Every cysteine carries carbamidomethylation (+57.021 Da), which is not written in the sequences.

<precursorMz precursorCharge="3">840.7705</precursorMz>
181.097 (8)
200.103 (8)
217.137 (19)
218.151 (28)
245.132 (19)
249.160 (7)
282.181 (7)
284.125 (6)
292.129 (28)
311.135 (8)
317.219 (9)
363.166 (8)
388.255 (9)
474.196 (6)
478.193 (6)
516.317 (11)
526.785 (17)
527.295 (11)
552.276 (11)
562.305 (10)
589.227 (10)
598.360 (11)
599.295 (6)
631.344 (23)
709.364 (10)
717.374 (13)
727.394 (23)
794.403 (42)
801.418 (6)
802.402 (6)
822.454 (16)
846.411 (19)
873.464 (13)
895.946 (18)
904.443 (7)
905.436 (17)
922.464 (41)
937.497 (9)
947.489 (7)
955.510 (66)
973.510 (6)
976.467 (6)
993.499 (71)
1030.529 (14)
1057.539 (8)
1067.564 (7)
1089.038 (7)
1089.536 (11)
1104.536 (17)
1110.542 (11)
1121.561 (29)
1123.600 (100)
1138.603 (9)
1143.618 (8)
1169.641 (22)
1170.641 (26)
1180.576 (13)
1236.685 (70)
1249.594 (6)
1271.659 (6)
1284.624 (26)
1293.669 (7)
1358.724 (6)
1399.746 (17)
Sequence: KGDILAEIDPALYQAQYDQAVAK - firm, 99%
Formula: C113H178N28O37
Error: -0.4 ppm
Backbone bonds with an ion: 15 of 22
Ions assigned: b(11) (1123.600), y(9) (993.499), b(12) (1236.685), b(9) (955.510), y(7) (794.403), y(8) (922.464), y(10) (1121.561), y(2) (218.151), int YQ (292.129), y(11) (1284.624), y(6) (631.344), b(7) (727.394), b(10)++ (526.785), b(13) (1399.746), y(10)-NH3 (1104.536), y(8)-NH3 (905.436), b(6) (598.360), y(5) (516.317), y(10)-H2O++ (552.276), b(11)++ (562.305), b(9)-H2O (937.497), y(3) (317.219), y(4) (388.255), int QA (200.103), int YQA (363.166), int PAL (282.181), int AQYD (478.193), y(9)-NH3 (976.467), b(3)-NH3 (284.125)

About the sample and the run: Sampled organism(s): Methylocystis hydrogenophila. Experimental condition: strain: SC2; material: cells. Digestion of the proteins employed trypsin. The mass spectrometer was Q Exactive.